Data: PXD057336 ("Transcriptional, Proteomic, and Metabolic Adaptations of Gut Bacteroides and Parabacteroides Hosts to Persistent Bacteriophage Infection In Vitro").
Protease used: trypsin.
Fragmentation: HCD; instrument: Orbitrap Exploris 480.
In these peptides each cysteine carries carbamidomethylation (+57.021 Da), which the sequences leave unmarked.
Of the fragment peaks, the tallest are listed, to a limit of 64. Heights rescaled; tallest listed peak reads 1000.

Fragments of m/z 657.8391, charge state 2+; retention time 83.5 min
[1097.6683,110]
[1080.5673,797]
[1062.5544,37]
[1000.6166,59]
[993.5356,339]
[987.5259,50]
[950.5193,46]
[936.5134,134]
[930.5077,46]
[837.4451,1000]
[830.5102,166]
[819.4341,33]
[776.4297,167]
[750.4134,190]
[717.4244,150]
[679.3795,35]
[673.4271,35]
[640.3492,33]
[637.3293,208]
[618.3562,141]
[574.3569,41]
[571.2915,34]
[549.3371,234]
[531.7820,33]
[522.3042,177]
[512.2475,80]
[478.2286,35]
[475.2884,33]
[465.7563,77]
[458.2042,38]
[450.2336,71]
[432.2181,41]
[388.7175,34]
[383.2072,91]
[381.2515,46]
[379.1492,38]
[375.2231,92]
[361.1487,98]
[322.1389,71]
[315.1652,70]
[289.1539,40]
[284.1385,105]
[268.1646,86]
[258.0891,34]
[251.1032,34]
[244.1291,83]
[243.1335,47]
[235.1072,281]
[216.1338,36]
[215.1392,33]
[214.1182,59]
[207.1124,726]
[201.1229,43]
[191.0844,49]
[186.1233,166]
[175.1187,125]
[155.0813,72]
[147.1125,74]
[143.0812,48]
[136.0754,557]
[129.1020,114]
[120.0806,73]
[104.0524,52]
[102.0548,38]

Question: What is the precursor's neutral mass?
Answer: 1313.664 Da, which is the difference m/z − 1.00728 multiplied by 2.

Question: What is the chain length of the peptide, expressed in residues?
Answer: Residue count: 12.

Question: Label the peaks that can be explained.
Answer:
175.1187 → y1 +R
522.3042 → y4 +SFI
637.3293 → y5 +D
750.4134 → y6 +L
837.4451 → y7 +S
936.5134 → y8 +V
993.5356 → y9 +G
1080.5673 → y10 +S
235.1072 → b2 +AY
322.1389 → b3 +S
478.2286 → b5 +GV
819.4341 → y7-H2O
1062.5544 → y10-H2O
531.7820 → y10-H2O^2
361.1487 → b4-H2O
207.1124 → a2
450.2336 → a5
201.1229 → internal SL
244.1291 → internal SGV
251.1032 → internal YS
120.0806 → immonium F
136.0754 → immonium Y

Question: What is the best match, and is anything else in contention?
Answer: AYSGVSLDSFIR
Posterior probability: 0.99
Other contenders: -
Probably mixed in: NVPCTVIEAGPCVVTQVK, charge 3, m/z 657.67; its peaks: y1 147.1125, b2 214.1182, y4 475.2884, y5 574.3569, y6 673.4271, y8 930.5077, y9 987.5259